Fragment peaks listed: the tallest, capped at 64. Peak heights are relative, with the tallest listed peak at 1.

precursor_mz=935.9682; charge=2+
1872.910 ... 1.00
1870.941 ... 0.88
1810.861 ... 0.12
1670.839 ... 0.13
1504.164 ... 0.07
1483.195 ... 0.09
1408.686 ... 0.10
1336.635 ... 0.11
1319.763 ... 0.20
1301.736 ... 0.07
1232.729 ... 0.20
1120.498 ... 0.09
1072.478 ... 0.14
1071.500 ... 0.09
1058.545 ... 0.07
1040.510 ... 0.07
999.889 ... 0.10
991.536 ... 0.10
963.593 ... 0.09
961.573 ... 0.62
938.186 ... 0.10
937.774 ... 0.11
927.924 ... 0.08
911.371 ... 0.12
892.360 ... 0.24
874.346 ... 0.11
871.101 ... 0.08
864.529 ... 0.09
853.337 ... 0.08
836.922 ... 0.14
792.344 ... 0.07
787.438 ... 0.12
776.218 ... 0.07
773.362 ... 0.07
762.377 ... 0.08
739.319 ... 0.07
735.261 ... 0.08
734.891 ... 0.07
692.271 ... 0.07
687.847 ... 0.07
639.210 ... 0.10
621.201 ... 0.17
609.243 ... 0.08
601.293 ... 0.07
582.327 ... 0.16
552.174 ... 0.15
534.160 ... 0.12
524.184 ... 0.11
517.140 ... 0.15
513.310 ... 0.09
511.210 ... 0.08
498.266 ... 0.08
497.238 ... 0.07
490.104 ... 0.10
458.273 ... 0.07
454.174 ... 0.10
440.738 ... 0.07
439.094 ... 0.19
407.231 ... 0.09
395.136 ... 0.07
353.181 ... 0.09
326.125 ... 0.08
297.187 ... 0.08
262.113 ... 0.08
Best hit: C[Cysteinyl]ESISGTLPISYQLLK, about even, 40%
Fragment assignments:
1872.910 ... 1.00 <none>
1870.941 ... 0.88 <none>
1810.861 ... 0.12 <none>
1670.839 ... 0.13 <none>
1504.164 ... 0.07 <none>
1483.195 ... 0.09 <none>
1408.686 ... 0.10 <none>
1336.635 ... 0.11 <none>
1319.763 ... 0.20 <y12>
1301.736 ... 0.07 <y12-18>
1232.729 ... 0.20 <y11>
1120.498 ... 0.09 <b10>
1072.478 ... 0.14 <none>
1071.500 ... 0.09 <none>
1058.545 ... 0.07 <none>
1040.510 ... 0.07 <none>
999.889 ... 0.10 <none>
991.536 ... 0.10 <none>
963.593 ... 0.09 <none>
961.573 ... 0.62 <y8>
938.186 ... 0.10 <none>
937.774 ... 0.11 <none>
927.924 ... 0.08 <none>
911.371 ... 0.12 <none>
892.360 ... 0.24 <b8-18>
874.346 ... 0.11 <none>
871.101 ... 0.08 <none>
864.529 ... 0.09 <y7>
853.337 ... 0.08 <none>
836.922 ... 0.14 <none>
792.344 ... 0.07 <none>
787.438 ... 0.12 <none>
776.218 ... 0.07 <none>
773.362 ... 0.07 <none>
762.377 ... 0.08 <none>
739.319 ... 0.07 <none>
735.261 ... 0.08 <none>
734.891 ... 0.07 <none>
692.271 ... 0.07 <none>
687.847 ... 0.07 <none>
639.210 ... 0.10 <b5>
621.201 ... 0.17 <b5-18>
609.243 ... 0.08 <none>
601.293 ... 0.07 <none>
582.327 ... 0.16 <none>
552.174 ... 0.15 <b4>
534.160 ... 0.12 <b4-18>
524.184 ... 0.11 <a4>
517.140 ... 0.15 <none>
513.310 ... 0.09 <none>
511.210 ... 0.08 <none>
498.266 ... 0.08 <none>
497.238 ... 0.07 <none>
490.104 ... 0.10 <none>
458.273 ... 0.07 <none>
454.174 ... 0.10 <none>
440.738 ... 0.07 <none>
439.094 ... 0.19 <b3>
407.231 ... 0.09 <none>
395.136 ... 0.07 <none>
353.181 ... 0.09 <none>
326.125 ... 0.08 <none>
297.187 ... 0.08 <none>
262.113 ... 0.08 <none>

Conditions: The sample comes from Homo sapiens. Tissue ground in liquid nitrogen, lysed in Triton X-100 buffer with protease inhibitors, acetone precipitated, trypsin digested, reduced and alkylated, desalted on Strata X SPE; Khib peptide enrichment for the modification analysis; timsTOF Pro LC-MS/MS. Protease: trypsin. The measurements were made on timsTOF Pro. Where isotope peaks gave a fragment's charge, it was converted to its singly charged m/z.